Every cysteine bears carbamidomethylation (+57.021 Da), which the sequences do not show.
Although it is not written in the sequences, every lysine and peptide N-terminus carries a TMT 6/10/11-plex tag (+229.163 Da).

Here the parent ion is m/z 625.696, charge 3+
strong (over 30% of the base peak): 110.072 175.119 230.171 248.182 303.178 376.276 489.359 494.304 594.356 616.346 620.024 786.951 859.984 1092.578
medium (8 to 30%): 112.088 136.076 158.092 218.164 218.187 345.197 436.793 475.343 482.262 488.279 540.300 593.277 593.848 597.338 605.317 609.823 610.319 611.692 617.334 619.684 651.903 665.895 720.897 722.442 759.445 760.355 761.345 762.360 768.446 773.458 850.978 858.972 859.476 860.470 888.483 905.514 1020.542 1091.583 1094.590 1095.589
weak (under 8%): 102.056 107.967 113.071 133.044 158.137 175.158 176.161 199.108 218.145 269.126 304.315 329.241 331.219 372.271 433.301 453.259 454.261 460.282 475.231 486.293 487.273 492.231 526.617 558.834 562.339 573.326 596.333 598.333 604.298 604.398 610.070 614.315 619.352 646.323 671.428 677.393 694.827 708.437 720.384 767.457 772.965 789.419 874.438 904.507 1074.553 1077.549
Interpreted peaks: y(2) = 303.178 | whole tag = 230.171 | b(9)²⁺ = 786.951 | precursor-NH3³⁺ = 620.024 | y(1) = 175.119 | b(4)²⁺ = 494.304 | y(7) = 888.483 | b(10)²⁺ = 850.978 | b(8)²⁺ = 722.442 | precursor-H2O³⁺ = 619.684 | Imm-R-NH3 = 112.088 | y(6) = 759.445 | b(7)²⁺ = 665.895 | y(1)-NH3 = 158.092 | b(3)²⁺ = 436.793 | b(2)²⁺ = 372.271 | Imm-E = 102.056 | b(5)²⁺ = 558.834
Call: KREDETILEQR
Probability: 99%
Elemental formula: C74[13C]8H141N21[15N]2O26; Theoretical neutral mass: 1874.0627 Da; Intensity explained: 29%; Bonds covered: 8 of 10; Organism: Rattus norvegicus; Residues the ladder does not order: K1-R2, T6-I7

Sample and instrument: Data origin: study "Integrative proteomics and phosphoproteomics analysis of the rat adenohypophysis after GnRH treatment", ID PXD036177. Taxonomy: Rattus norvegicus. Experimental condition: material: adenohypophysis; multiplexed conditions: negative control and GnRH (gonadorelin) treated. Protein cleavage by trypsin. Precursors were fragmented using HCD; instrument: Q Exactive HF.